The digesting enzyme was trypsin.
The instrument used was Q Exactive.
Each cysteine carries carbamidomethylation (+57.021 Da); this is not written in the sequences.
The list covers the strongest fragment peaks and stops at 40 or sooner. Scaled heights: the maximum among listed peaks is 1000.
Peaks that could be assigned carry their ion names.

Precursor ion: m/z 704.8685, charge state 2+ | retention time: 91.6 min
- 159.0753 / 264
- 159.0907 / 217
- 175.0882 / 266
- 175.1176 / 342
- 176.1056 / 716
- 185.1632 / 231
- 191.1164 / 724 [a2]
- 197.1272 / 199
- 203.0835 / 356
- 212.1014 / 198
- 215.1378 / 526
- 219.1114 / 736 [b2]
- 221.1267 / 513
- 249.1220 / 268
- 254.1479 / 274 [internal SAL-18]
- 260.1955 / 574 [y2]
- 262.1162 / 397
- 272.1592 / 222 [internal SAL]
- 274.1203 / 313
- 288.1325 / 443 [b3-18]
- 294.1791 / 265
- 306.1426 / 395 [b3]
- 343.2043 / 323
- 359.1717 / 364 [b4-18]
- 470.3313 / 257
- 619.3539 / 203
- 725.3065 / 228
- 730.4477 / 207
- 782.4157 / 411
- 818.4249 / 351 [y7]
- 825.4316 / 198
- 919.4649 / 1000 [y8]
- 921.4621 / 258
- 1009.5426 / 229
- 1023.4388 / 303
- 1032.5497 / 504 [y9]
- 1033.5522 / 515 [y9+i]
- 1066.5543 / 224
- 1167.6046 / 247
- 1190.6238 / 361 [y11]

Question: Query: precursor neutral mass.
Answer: That works out to 1407.722 Da: (m/z − 1.00728) × 2.

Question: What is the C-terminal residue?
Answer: Lysine [K].

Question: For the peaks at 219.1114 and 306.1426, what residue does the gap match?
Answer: The peaks are 87.0312 apart, matching serine (S) with residue mass 87.0320.

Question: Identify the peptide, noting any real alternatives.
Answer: FASALTTNDDILK [99%]

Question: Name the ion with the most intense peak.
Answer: The peak at m/z 919.4649 is y8: the last 8 residues (TTNDDILK), charge 1+.